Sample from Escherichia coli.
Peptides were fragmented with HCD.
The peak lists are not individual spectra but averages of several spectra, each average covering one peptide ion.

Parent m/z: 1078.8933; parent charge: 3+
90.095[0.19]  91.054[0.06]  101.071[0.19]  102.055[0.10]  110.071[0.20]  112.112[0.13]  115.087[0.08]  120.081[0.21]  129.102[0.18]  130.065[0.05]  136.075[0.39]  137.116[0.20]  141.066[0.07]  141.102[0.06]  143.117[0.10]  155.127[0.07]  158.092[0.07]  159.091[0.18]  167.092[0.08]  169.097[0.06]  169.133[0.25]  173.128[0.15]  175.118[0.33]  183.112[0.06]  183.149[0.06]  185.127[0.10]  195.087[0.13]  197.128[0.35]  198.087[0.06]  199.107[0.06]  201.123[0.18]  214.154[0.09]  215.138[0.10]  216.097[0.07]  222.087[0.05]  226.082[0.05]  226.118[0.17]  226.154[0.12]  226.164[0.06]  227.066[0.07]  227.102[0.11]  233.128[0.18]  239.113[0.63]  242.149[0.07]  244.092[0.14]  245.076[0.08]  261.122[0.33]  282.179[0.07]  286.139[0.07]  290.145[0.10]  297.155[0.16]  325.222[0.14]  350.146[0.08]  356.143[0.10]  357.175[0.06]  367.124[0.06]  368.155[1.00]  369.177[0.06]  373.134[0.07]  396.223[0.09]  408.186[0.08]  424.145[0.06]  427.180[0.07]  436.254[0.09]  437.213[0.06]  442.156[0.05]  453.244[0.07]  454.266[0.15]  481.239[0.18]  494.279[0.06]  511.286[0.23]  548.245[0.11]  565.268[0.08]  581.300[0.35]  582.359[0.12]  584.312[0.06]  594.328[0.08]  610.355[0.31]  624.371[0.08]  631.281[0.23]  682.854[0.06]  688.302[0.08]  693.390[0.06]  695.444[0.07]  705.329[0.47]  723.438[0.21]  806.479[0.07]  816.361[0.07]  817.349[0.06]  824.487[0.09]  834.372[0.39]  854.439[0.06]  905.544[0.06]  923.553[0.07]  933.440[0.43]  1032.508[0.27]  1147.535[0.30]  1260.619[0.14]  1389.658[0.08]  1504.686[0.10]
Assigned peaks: 368.16: b3, 239.11: b2, 136.08: imm Y, 581.30: y5, 137.12: y1-H2O, 110.07: imm H, 101.07: imm Q, 481.24: b4, 159.09: imm W, 297.16: int PQA, 356.14: int PEE, 102.06: imm E, 396.22: int PQAV, 594.33: y10^2, 350.15: b3-H2O, 427.18: int PEEA, 453.24: a4, 242.15: int AGL, 155.13: y1, 854.44: b7, 357.18: int VEQ, 226.16: y2
Leading candidate: THEIPYIWPQAVEQQVAGLK[Label:13C(6)15N(2)]EEVPEEAK[Label:13C(6)15N(2)]
Estimated probability: 90%
PTMs: a heavy SILAC label on K20 and a heavy SILAC label on K28
Chemical formula: C134[13C]12H224N32[15N]4O46
Bond coverage: 8 of 27
Protein: Ribonuclease R (rnr, P21499)
Position in protein: 230-257
Organism: Escherichia coli
Stretches of unproven order: T1-H2, P5-I7, W8-G18, L19-V23, P24-E26